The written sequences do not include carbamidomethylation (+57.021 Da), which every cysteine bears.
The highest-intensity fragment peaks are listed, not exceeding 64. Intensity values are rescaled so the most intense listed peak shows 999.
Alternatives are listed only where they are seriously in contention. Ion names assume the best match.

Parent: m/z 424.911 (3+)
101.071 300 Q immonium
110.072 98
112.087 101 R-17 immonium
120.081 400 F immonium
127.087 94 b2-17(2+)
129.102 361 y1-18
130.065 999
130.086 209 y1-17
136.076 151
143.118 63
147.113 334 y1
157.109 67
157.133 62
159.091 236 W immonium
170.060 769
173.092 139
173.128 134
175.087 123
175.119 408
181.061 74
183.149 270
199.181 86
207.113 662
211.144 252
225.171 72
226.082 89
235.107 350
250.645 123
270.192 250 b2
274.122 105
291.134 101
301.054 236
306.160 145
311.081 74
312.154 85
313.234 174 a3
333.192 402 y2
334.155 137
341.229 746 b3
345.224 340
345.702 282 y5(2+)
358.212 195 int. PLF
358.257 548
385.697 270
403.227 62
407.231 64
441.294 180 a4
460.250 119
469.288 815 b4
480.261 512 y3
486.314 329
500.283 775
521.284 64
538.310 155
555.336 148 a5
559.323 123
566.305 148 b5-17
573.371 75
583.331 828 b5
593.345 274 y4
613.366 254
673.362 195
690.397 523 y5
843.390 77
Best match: RLAQNPLFWK
How sure: confident, 99%
Matched intensity: 45%
Bond coverage: 8 of 9
Protein: Protein Hikeshi (HIKESHI, Q53FT3)
Protein positions: 187-196
Protein's organism: Homo sapiens

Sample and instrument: Organism(s): Homo sapiens. Recorded for this sample: material: high-grade serous ovarian tumour tissue; clinical group: high-grade serous ovarian cancer. Cleaved with trypsin. Fragmentation was carried out by HCD.